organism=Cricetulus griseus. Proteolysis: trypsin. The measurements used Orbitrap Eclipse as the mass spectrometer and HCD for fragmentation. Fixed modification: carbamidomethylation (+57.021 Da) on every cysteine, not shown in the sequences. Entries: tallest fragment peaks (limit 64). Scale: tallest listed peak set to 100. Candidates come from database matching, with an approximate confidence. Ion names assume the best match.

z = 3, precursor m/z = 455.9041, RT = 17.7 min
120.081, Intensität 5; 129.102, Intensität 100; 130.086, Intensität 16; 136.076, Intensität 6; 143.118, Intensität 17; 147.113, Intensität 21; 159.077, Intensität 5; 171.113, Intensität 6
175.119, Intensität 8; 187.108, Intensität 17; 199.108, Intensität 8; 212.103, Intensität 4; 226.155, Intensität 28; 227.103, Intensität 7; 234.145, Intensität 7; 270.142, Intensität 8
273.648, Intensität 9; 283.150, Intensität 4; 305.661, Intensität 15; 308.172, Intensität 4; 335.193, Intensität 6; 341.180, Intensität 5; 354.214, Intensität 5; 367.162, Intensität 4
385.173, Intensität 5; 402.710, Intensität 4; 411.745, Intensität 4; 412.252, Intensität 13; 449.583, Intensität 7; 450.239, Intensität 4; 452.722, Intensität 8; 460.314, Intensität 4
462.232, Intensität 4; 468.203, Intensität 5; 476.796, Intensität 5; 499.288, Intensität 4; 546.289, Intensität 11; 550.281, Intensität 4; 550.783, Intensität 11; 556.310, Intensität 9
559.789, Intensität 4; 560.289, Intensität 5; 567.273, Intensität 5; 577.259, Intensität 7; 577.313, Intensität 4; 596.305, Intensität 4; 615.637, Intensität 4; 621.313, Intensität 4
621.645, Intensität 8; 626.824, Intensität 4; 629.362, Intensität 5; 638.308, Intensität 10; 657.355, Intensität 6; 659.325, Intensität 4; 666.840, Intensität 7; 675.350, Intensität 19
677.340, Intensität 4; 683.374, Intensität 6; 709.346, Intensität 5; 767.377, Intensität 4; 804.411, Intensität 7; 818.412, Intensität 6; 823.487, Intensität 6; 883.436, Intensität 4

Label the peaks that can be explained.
[(187.108, "y2"), (412.252, "y4"), (499.288, "y5"), (556.310, "y6"), (657.355, "y7"), (171.113, "b2"), (308.172, "b3"), (468.203, "b4"), (567.273, "b5"), (638.308, "b6"), (709.346, "b7"), (270.142, "y6-NH3^2"), (143.118, "a2")]

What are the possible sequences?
{"GIHCVAATGSPKPA": 0.99}